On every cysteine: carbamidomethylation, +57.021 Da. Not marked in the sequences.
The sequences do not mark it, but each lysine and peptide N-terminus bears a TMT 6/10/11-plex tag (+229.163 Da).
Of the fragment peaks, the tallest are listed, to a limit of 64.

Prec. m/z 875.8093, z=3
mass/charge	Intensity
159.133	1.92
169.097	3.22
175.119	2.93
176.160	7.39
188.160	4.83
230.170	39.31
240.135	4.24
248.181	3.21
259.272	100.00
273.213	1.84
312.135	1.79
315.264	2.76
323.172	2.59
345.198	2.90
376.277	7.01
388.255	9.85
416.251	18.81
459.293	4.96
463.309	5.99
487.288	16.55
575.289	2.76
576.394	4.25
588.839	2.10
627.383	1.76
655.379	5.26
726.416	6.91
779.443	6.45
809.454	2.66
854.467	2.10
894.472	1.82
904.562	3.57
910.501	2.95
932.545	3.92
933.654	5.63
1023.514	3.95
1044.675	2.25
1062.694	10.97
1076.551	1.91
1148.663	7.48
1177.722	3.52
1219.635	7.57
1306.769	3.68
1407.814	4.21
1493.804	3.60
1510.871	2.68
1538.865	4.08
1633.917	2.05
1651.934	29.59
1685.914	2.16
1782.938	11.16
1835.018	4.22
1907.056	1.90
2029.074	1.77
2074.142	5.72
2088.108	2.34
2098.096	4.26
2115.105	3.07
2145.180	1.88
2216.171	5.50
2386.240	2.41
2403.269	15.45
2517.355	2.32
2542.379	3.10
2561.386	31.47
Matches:
#1 WAPAAM(ox)TPFTEDEKISK | confident, 99%
Modifications: oxidation on M6
Formula: C111[13C]12H192N23[15N]3O34S
Monoisotopic mass: 2624.4129 Da
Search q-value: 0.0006
Taxon: Bacillus subtilis
Precursor neutral mass: 2624.406 Da
Matched peaks:
230.17  tag ion
240.14  internal-APA
376.28  y1
388.26  a1
416.25  b1
459.29  a2
463.31  y2
487.29  b2
576.39  y3
627.38  a4
655.38  b4
726.42  b5
809.45  b6-CH4SO
910.50  b7-CH4SO
933.65  y4
1044.68  y5-H2O
1062.69  y5
1177.72  y6
1306.77  y7
1407.81  y8
1633.92  y10-H2O
1651.93  y10
1907.06  y13-CH4SO

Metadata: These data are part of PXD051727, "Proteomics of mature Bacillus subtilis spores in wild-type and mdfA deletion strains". Species of origin: Bacillus subtilis PY79. Proteins were digested with trypsin. For these measurements the instrument was Orbitrap Fusion.